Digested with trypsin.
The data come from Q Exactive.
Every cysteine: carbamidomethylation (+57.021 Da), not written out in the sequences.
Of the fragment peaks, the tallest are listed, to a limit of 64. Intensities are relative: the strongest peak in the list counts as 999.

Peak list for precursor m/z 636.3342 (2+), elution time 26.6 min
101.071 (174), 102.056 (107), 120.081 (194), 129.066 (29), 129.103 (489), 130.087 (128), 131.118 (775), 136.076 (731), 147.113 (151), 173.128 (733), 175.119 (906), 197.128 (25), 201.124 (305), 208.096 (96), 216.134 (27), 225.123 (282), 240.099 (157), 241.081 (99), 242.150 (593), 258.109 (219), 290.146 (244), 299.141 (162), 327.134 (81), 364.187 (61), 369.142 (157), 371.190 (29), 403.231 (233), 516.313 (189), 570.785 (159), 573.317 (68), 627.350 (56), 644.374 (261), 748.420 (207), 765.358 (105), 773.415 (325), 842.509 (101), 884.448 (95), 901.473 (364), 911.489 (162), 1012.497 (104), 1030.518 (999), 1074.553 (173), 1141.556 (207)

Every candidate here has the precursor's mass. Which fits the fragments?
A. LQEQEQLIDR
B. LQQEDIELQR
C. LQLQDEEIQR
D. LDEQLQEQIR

A.

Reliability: 99%
Interpreted peaks: 175.119 y1; 290.146 y2; 403.231 y3; 516.313 y4; 644.374 y5; 773.415 y6; 901.473 y7; 1030.518 y8; 242.150 b2; 371.190 b3; 627.350 y5-NH3; 884.448 y7-NH3; 1012.497 y8-H2O; 1141.556 y9-NH3; 570.785 y9-H2O++; 225.123 b2-NH3; 240.099 internal-QE-H2O; 258.109 internal-QE; 101.071 Q immonium; 102.056 E immonium